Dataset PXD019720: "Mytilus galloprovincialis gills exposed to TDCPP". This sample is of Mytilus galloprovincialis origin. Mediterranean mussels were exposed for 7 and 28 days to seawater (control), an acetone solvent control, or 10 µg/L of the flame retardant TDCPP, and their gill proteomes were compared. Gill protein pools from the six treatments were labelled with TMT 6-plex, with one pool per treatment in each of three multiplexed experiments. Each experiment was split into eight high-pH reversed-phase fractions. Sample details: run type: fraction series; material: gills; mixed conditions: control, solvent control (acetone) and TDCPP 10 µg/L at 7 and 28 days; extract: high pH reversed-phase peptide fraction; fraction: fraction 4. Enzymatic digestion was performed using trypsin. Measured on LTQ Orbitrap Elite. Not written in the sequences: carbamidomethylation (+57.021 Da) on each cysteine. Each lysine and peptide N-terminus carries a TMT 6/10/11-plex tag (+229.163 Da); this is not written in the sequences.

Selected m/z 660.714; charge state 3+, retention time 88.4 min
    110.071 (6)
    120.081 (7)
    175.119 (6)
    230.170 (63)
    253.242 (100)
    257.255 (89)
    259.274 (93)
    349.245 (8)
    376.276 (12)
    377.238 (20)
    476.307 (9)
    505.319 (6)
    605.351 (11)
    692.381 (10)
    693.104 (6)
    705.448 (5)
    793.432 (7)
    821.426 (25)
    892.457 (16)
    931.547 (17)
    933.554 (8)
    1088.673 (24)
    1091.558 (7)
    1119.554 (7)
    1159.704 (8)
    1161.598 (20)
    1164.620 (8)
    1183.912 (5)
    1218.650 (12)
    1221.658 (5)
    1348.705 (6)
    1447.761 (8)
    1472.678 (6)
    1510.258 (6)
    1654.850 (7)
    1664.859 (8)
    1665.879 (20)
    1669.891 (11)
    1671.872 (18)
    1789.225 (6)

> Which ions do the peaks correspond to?
Imm-F	120.081
tag ion	230.170
a1	349.245
y1	376.276
b1	377.238
b2	476.307
y2	505.319
b3	605.351
b4	692.381
a5	793.432
b5	821.426
b6	892.457
y5	1088.673
y6	1159.704

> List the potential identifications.
#1 FVESEAPEKEK (confidence 99%)